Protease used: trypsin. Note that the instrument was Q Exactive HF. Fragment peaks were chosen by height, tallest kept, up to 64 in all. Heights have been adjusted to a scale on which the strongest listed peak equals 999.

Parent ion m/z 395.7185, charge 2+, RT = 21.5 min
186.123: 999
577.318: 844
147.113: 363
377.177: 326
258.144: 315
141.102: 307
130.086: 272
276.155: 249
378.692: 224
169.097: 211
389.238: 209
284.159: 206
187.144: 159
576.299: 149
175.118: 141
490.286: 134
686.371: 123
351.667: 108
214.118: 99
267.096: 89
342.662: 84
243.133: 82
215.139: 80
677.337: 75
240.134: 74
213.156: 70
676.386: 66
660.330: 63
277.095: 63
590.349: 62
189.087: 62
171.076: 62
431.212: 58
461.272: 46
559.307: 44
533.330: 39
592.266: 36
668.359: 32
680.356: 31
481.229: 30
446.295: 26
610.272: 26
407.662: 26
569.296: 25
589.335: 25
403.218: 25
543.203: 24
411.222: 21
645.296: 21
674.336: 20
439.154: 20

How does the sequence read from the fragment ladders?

The precursor sits at m/z 395.7185 with charge 2+, so the neutral mass is 789.422 Da.

y series, read from the C-terminus, beginning at water plus a proton (19.018):
y1 147.113: +128.095 = K
y2 276.155: +129.042 = E
y3 389.238: +113.083 = L/I
y4 490.286: +101.048 = T
y5 577.318: +87.032 = S
y6 676.386: +99.068 = V
Taking the last y ion from MH+ leaves 114.04 = N

NVSTLEK, calculated mass 789.423 Da, is the peptide that was matched. The mass differences alone cannot distinguish L from I.

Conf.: secure
Peak labels:
- y1, 147.113
- y2, 276.155
- y3, 389.238
- y4, 490.286
- y5, 577.318
- y6, 676.386
- b2, 214.118
- y1-NH3, 130.086
- y2-H2O, 258.144
- y5-H2O, 559.307
- a2, 186.123
- int(ST-H2O), 171.076
- int(TL-CO), 187.144
- int(ST), 189.087
- int(TL), 215.139
- int(LE), 243.133
- int(STLE), 431.212